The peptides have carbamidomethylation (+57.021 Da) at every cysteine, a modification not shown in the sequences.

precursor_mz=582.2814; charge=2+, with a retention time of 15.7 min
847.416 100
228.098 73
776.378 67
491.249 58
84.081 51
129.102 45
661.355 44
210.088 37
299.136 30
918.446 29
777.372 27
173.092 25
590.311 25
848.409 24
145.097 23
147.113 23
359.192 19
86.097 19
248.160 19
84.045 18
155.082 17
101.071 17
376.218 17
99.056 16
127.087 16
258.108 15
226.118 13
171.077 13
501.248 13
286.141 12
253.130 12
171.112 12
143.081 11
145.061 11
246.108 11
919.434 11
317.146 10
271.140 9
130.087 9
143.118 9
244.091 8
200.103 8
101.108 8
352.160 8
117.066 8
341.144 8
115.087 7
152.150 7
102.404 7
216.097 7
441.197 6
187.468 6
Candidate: GSTAADAVDQTK
ID confidence: near certain
PTMs: none
Calculated monoisotopic mass: 1162.5466 Da
Precursor error: +1.4 ppm
Backbone bonds with an ion: 10 of 11
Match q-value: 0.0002
Protein: ABC transporter, substrate-binding protein, family 3 (ANACAC_00134, B0M9G6)
Position in protein: 157-168
Organism: Anaerostipes caccae
Order taken from the database: G1-S2
Peaks accounted for: 84.045 is imm. Q-NH3; 84.081 is imm. K-NH3; 101.071 is imm. Q; 101.108 is imm. K; 115.087 is internal AA-CO; 117.066 is a2; 129.102 is y1-H2O; 130.087 is y1-NH3; 143.081 is internal AA; 143.118 is internal AV-CO; 145.061 is b2; 145.097 is internal TA-CO; 147.113 is y1; 155.082 is internal TA-H2O; 171.112 is internal AV; 173.092 is internal TA; 216.097 is internal DQ-CO; 228.098 is b3-H2O; 244.091 is internal DQ; 246.108 is b3; 248.160 is y2; 258.108 is internal AAD; 286.141 is internal DAV; 299.136 is b4-H2O; 317.146 is b4; 359.192 is y3-NH3; 376.218 is y3; 491.249 is y4; 501.248 is y10-H2O^2; 590.311 is y5; 661.355 is y6; 776.378 is y7; 847.416 is y8; 918.446 is y9

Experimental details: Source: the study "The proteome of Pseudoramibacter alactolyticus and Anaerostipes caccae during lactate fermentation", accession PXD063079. Species listed for the study: Anaerostipes caccae and Pseudoramibacter alactolyticus. Sample conditions: material: cells; time: mid-exponential phase. The proteins were cleaved with trypsin. Which instrument and fragmentation? Q Exactive and HCD.